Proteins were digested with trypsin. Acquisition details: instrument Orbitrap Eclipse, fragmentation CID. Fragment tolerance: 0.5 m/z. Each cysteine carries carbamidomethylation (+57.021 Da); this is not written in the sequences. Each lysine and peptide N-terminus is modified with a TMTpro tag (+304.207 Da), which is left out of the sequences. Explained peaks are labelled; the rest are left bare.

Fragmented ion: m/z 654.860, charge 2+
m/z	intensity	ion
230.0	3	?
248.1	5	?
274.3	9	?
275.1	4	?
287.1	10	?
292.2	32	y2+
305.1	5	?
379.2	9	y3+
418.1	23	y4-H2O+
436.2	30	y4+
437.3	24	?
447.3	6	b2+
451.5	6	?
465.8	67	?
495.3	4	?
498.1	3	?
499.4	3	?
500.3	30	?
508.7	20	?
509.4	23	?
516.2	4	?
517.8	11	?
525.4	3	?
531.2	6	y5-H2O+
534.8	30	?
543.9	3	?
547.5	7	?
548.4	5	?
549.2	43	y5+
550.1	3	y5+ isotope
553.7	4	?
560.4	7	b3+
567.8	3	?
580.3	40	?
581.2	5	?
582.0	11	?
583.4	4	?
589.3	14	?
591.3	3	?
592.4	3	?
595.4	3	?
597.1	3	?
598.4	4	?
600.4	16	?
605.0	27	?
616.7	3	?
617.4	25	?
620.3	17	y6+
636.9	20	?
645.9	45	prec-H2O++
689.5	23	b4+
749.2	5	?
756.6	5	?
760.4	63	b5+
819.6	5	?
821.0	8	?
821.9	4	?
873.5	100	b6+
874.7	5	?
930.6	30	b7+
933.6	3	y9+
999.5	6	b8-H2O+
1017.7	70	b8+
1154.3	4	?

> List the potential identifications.
1) AALEALGSCL	very strong

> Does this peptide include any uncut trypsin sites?
Zero.